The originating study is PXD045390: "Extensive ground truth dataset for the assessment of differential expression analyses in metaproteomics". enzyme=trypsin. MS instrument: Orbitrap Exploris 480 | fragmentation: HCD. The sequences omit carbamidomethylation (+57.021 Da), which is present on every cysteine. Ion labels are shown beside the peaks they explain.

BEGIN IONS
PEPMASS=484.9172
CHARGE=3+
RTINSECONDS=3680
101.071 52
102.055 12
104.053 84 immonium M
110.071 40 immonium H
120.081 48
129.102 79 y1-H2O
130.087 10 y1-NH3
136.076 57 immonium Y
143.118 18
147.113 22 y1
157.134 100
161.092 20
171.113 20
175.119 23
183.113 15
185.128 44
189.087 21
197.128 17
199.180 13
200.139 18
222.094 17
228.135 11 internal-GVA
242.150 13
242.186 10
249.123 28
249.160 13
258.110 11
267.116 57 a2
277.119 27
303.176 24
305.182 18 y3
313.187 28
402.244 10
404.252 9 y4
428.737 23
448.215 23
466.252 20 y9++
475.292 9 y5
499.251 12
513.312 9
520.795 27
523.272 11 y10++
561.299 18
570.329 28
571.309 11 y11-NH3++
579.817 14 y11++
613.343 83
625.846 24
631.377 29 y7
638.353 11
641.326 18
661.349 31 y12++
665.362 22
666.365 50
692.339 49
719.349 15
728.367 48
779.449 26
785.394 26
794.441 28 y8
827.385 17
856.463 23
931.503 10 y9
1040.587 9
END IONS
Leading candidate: MYLNHYGVAVGTK
Conf.: very high
Formula: C66H101N17O18S | Calculated mass: 1451.7231 Da | Mass error: +4.6 ppm | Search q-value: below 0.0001
Probably mixed in: ALQVALKDPNVGAR, 3+, precursor 484.62. Ions: 175.12 y1, 185.13 b2, 303.18 y3, 313.19 b3, 402.24 y4, 613.34 y6, 728.37 y7, 856.46 y8, 1040.59 y10